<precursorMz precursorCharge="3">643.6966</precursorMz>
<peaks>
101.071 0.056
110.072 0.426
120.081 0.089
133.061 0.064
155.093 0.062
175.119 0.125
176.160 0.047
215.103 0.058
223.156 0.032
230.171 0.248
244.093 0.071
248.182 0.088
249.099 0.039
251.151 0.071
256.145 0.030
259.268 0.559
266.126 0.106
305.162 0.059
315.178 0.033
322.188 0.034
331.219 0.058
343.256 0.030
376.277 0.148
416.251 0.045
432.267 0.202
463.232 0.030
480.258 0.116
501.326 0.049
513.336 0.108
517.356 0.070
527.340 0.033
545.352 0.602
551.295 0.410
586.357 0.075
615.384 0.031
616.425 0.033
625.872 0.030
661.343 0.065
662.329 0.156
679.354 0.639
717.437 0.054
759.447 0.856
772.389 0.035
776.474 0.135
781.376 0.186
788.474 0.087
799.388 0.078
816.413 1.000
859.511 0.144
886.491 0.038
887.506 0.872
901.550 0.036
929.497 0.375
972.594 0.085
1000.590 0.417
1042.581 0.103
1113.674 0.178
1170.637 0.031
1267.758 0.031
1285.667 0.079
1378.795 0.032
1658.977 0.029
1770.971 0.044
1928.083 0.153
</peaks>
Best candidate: (tmt)-TTLVDQLLHQAGTFR (0.99)
Molecular formula: C83[13C]4H142N23[15N]O25; Monoisotopic mass: 1928.0683 Da; Share of listed intensity explained: 78%; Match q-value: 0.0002; Organism: Bacillus subtilis; Order not shown by the fragments: G12-T13
Annotation: y1 +R = 175.12, y2 +F = 322.19, y4 +GT = 480.26, y5 +A = 551.30, y6 +Q = 679.35, y7 +H = 816.41, y8 +L = 929.50, y9 +L = 1042.58, y10 +Q = 1170.64, y11 +D = 1285.67, b1 +(tmt)-T = 331.22, b2 +T = 432.27, b3 +L = 545.35, b5 +VD = 759.45, b6 +Q = 887.51, b7 +L = 1000.59, b8 +L = 1113.67, b9^2 +H = 625.87, b10 +Q = 1378.80, y2-NH3 = 305.16, y4-NH3 = 463.23, y6-H2O = 661.34, y6-NH3 = 662.33, y7-NH3 = 799.39, b3-H2O = 527.34, a3 = 517.36, a6 = 859.51, a7 = 972.59, internal-VD = 215.10, internal-LH-CO = 223.16, internal-DQ = 244.09, internal-LH = 251.15, internal-HQ = 266.13, imm. Q = 101.07, imm. H = 110.07, imm. F = 120.08, cleaved tag = 230.17

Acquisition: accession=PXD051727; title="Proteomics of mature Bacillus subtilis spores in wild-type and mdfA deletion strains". Sample species: Bacillus subtilis PY79. Sample details: strain: PY79; material: mature spores; extract: high pH reversed-phase peptide fraction; fraction: 7. Enzyme: trypsin. Source instrument: Orbitrap Fusion.